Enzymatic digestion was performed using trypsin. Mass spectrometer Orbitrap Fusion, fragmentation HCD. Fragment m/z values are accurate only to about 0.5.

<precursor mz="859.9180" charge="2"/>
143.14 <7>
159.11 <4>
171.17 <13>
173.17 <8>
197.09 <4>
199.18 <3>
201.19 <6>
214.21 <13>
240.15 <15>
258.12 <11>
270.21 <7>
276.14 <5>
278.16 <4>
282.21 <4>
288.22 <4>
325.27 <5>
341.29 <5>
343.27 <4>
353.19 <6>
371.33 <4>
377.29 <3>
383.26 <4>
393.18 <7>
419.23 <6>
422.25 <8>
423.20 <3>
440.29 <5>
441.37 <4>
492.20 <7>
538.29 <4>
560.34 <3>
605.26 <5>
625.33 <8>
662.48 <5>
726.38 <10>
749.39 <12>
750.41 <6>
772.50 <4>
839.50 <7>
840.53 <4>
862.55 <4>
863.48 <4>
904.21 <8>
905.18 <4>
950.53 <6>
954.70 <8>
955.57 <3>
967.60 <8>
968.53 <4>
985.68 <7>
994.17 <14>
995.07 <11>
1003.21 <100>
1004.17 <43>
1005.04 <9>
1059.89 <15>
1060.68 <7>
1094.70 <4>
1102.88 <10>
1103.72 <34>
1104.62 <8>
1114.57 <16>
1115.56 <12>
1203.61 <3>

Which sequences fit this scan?
VNYDIFQLTSFDEK, probability 0.99

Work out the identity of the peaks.
| m/z | ion |
|---|---|
| 197.09 | b2-NH3 |
| 214.21 | b2 |
| 258.12 | y2-H2O |
| 276.14 | y2 |
| 377.29 | b3 |
| 492.20 | b4 |
| 538.29 | y4 |
| 605.26 | b5 |
| 625.33 | y5 |
| 726.38 | y6 |
| 839.50 | y7 |
| 840.53 | y7 isotope |
| 862.55 | b7-H2O |
| 863.48 | b7-NH3 |
| 950.53 | y8-NH3 |
| 967.60 | y8 |
| 968.53 | y8 isotope |
| 1094.70 | b9 |
| 1114.57 | y9 |
| 1115.56 | y9 isotope |